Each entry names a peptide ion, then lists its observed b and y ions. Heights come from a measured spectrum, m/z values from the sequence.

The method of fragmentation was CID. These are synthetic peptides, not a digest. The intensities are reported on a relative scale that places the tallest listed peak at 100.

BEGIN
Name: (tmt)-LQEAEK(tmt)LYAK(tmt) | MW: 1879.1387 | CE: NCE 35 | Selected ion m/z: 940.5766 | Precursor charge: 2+
343.254(39.0) b1
376.276(93.0) y1
447.313(61.0) y2
471.313(38.0) b2
540.863(50.0) y5^2+
579.350(22.0) b6^2+
600.355(59.0) b3
605.384(14.0) y6^2+
610.376(67.0) y3
635.892(45.0) b7^2+
640.903(100.0) y7^2+
671.393(41.0) b4
705.424(7.0) y8^2+
717.424(87.0) b8^2+
723.460(57.0) y4
800.435(95.0) b5
1080.718(60.0) y5
1157.693(43.0) b6
1209.761(25.0) y6
1270.777(47.0) b7
1280.798(55.0) y7
1409.840(14.0) y8
1433.840(19.0) b8
1504.878(20.0) b9
1537.899(9.0) y9
END

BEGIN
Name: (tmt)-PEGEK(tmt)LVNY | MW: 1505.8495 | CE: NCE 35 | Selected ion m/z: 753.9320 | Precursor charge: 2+
456.266(18.0) b2
500.297(16.0) b5^2+
513.287(2.0) b3
556.839(46.0) b6^2+
606.374(50.0) b7^2+
642.330(11.0) b4
663.395(100.0) b8^2+
865.534(11.0) y5
994.577(1.0) y6
999.588(2.0) b5
1051.599(18.0) y7
1112.672(3.0) b6
1180.641(2.0) y8
1211.740(2.0) b7
END

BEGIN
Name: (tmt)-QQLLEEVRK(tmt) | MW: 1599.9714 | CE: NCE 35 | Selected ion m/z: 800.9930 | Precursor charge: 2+
376.276(25.0) y1
486.287(25.0) b2
599.371(25.0) b3
622.382(50.0) y8^2+
631.445(50.0) y3
760.488(100.0) y4
841.498(50.0) b5
970.541(50.0) b6
1225.710(25.0) b8
1243.757(25.0) y8
END

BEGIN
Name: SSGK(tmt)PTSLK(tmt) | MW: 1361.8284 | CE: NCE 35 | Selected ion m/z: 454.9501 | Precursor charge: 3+
175.071(2.0) b2
295.179(13.0) b4^2+
343.705(5.0) b5^2+
376.276(20.0) y1
387.750(100.0) y5^2+
394.229(13.0) b6^2+
437.745(17.0) b7^2+
489.360(11.0) y2
494.287(13.0) b8^2+
566.379(1.0) y6^2+
576.392(14.0) y3
589.351(48.0) b4
594.889(6.0) y7^2+
677.440(3.0) y4
774.492(11.0) y5
END

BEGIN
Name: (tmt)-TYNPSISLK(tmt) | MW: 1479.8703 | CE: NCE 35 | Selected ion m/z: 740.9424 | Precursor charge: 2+
331.218(17.0) b1
376.276(30.0) y1
437.284(2.0) y6^2+
489.360(13.0) y2
494.281(23.0) b2
575.837(4.0) y8^2+
576.392(46.0) y3
608.324(77.0) b3
689.476(16.0) y4
705.377(9.0) b4
776.508(10.0) y5
792.409(14.0) b5
873.561(100.0) y6
905.493(20.0) b6
987.604(32.0) y7
992.525(14.0) b7
1105.609(12.0) b8
1150.667(24.0) y8
END

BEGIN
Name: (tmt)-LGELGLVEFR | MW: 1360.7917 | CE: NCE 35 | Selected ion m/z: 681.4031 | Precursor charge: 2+
322.187(71.0) y2
343.254(11.0) b1
400.276(4.0) b2
451.230(3.0) y3
529.318(29.0) b3
550.298(3.0) y4
642.402(12.0) b4
663.382(3.0) y5
699.424(11.0) b5
720.404(11.0) y6
812.508(26.0) b6
833.488(26.0) y7
911.576(25.0) b7
962.531(4.0) y8
1019.552(29.0) y9
1040.619(100.0) b8
1187.687(11.0) b9
END

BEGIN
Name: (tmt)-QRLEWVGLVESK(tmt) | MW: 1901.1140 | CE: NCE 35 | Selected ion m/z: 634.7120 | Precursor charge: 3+
257.669(2.0) b2^2+
314.211(1.0) b3^2+
346.213(1.0) y4^2+
358.229(2.0) b1
376.276(19.0) y1
378.732(23.0) b4^2+
463.308(49.0) y2
471.772(17.0) b5^2+
480.800(1.0) y7^2+
514.330(2.0) b2
521.306(28.0) b6^2+
549.817(49.0) b7^2+
573.840(9.0) y8^2+
592.350(100.0) y3
606.359(99.0) b8^2+
627.414(8.0) b3
655.893(51.0) b9^2+
691.419(40.0) y4
694.903(1.0) y10^2+
720.414(63.0) b10^2+
756.457(3.0) b4
763.930(15.0) b11^2+
772.954(11.0) y11^2+
804.503(6.0) y5
861.524(23.0) y6
942.536(5.0) b5
960.593(4.0) y7
1041.604(7.0) b6
1098.626(8.0) b7
1146.672(5.0) y8
1211.710(7.0) b8
1310.778(3.0) b9
1439.821(1.0) b10
END

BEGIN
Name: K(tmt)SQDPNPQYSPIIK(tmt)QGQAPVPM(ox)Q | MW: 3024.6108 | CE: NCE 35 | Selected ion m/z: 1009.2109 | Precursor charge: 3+
391.165(17.0) y3
587.286(6.0) y5
644.330(2.0) b9^2+
658.323(3.0) y6
687.846(2.0) b10^2+
688.383(7.0) b4
826.474(2.0) y13^2+
843.403(1.0) y8
849.457(2.0) b13^2+
899.478(4.0) b6
951.521(3.0) y15^2+
971.461(3.0) y9
1028.086(3.0) b14^2+
1064.077(6.0) y17^2+
1092.115(3.0) b15^2+
1120.626(2.0) b16^2+
1121.099(2.0) y18^2+
1124.590(1.0) b8
1169.625(4.0) y19^2+
1184.655(14.0) b17^2+
1220.173(43.0) b18^2+
1287.653(2.0) b9
1318.234(100.0) b20^2+
1328.719(2.0) y10
1374.685(2.0) b10
1440.278(1.0) b22^2+
END

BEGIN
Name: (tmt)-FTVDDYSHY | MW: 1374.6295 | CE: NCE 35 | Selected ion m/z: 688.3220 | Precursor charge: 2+
319.140(29.0) y2
377.239(7.0) b1
406.172(11.0) y3
449.682(2.0) y7^2+
478.286(10.0) b2
500.206(1.0) y8^2+
569.235(33.0) y4
577.355(5.0) b3
597.785(100.0) b8^2+
692.382(10.0) b4
799.289(3.0) y6
807.409(72.0) b5
898.358(2.0) y7
970.472(30.0) b6
999.405(3.0) y8
1057.504(90.0) b7
END

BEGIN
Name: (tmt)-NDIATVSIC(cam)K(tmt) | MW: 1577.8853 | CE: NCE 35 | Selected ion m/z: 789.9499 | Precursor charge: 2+
344.213(12.0) b1
376.276(13.0) y1
459.240(100.0) b2
536.306(32.0) y2
572.324(33.0) b3
643.361(27.0) b4
649.390(14.0) y3
736.422(57.0) y4
744.409(25.0) b5
835.491(18.0) y5
843.477(22.0) b6
930.509(15.0) b7
936.539(31.0) y6
1007.576(46.0) y7
1043.593(6.0) b8
1120.660(52.0) y8
1203.624(4.0) b9
1235.687(9.0) y9
END

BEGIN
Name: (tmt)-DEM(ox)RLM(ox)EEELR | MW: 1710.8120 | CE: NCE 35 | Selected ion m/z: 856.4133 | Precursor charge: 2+
288.203(45.5) y2
345.197(18.2) b1
417.246(9.1) y3
474.240(18.2) b2
546.288(36.4) y4
619.797(36.4) y9^2+
621.275(18.2) b3
675.331(18.2) y5
684.318(100.0) y10^2+
1166.538(18.2) b7
1295.581(9.1) b8
1424.624(27.3) b9
END

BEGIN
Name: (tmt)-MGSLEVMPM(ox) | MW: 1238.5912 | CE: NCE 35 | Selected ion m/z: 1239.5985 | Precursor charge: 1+
505.264(2.0) b3
618.348(4.0) b4
747.391(26.0) b5
846.459(47.0) b6
977.500(100.0) b7
1074.552(4.0) b8
END